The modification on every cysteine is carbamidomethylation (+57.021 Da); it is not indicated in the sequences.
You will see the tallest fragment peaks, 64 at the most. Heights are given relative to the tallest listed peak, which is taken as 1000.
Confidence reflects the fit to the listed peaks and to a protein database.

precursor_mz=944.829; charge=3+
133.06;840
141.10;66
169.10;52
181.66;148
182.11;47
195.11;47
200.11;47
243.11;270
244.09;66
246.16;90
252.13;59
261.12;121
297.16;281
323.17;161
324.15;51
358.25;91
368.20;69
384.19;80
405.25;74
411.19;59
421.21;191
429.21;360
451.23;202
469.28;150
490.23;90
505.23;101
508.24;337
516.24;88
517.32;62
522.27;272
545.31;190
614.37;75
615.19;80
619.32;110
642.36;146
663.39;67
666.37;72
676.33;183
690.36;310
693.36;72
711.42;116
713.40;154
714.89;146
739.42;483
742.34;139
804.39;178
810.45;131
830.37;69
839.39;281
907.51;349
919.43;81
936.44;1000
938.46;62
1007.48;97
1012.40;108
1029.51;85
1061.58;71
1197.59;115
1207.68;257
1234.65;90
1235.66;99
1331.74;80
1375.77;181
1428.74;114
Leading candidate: ILNQPPPPPGPVPAPGPAQAPPPESPAQGG
Probability correct: 90%
Modified residues: none
Formula: C129H198N34O38
Theoretical neutral mass: 2831.4606 Da
Matched intensity: 48%
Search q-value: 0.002
Protein: Probable conserved membrane protein (Rv3587c, O53572)
Position in protein: 235-264
Organism: Mycobacterium tuberculosis
Precursor neutral mass: 2831.465 Da
Peptide ends: one end was not made by the enzyme
Annotation: [(936.44, "y10"), (429.21, "y5"), (508.24, "internal PPPES"), (297.16, "internal PAQ"), (839.39, "y9"), (522.27, "internal PGPAQA"), (243.11, "y3-H2O"), (1207.68, "b12"), (451.23, "internal PGPAQ"), (421.21, "internal PPPE"), (545.31, "internal PPPGPV"), (1375.77, "b14"), (323.17, "internal QPP"), (469.28, "b4"), (742.34, "y8"), (261.12, "y3"), (1007.48, "y11"), (516.24, "y6"), (919.43, "y10-NH3"), (663.39, "b6"), (244.09, "y3-NH3"), (411.19, "internal PPES"), (252.13, "internal PPG"), (324.15, "internal PPE")]

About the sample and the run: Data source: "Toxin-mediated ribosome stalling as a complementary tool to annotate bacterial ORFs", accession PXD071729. Sample from Mycobacterium tuberculosis H37Rv. The digest was prepared with trypsin. Measured on Orbitrap Eclipse.